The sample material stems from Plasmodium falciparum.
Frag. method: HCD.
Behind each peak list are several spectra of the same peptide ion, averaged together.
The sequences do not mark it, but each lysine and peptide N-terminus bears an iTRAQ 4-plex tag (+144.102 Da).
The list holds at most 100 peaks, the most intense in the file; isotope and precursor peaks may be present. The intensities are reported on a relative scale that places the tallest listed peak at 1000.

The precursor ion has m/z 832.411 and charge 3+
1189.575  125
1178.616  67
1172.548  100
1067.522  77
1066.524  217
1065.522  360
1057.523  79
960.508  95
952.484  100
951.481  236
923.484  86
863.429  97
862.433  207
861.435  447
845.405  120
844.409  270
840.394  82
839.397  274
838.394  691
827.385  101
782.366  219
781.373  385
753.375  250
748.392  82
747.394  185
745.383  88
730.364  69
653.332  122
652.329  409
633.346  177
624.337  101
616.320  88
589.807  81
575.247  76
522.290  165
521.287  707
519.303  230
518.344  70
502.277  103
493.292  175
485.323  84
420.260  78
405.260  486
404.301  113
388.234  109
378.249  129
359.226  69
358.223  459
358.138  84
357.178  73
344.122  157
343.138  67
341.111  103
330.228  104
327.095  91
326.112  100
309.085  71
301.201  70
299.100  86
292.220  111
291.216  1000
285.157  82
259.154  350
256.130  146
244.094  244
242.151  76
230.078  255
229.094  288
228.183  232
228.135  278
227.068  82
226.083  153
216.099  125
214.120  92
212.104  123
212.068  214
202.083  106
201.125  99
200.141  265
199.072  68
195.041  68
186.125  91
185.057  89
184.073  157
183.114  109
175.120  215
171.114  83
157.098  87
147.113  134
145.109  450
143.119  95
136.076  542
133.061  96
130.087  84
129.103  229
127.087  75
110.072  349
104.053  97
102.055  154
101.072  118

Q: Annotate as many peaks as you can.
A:
291.216,y1 +K
405.260,y2 +N
519.303,y3 +N
633.346,y4 +N
747.394,y5 +N
861.435,y6 +N
960.508,y7 +V
1189.575,y9 +DN
259.154,b1 +N
358.223,b2 +V
521.287,b3 +Y
652.329,b4 +M
781.373,b5 +E
838.394,b6 +G
951.481,b7 +L
1065.522,b8 +N
1178.616,b9 +I
388.234,y2-NH3
502.277,y3-NH3
616.320,y4-NH3
730.364,y5-NH3
844.409,y6-NH3
1057.523,y8-NH3
1172.548,y9-NH3
330.228,a2
493.292,a3
624.337,a4
753.375,a5
923.484,a7
143.119,internal GL-CO
171.114,internal GL
186.125,internal NV-CO
200.141,internal LN-CO
202.083,internal DN-CO
214.120,internal NV
216.099,internal QD-CO
228.135,internal LN
229.094,internal NN
230.078,internal DN
242.151,internal IQ
244.094,internal QD
285.157,internal GLN
343.138,internal NNN
357.178,internal IQD
358.138,internal QDN
101.072,imm(Q)
102.055,imm(E)
104.053,imm(M)
136.076,imm(Y)
145.109,intact tag
292.220,y1 iso1
359.226,b2 iso1
522.290,b3 iso1
653.332,b4 iso1
748.392,y5 iso1
782.366,b5 iso1
839.397,b6 iso1
840.394,b6 iso2
845.405,y6-NH3 iso1
862.433,y6 iso1
863.429,y6 iso2
952.484,b7 iso1
1066.524,b8 iso1
1067.522,b8 iso2

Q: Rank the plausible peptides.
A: NVYMEGLNIQDNVNNNNNK, probability 0.99

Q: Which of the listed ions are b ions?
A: b1, b2, b3, b4, b5, b6, b7, b8 and b9.

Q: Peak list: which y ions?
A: y1, y2, y3, y4, y5, y6, y7 and y9.

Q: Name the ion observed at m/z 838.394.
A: m/z 838.394, ion b6, the first 6 residues (NVYMEG), charge 1+.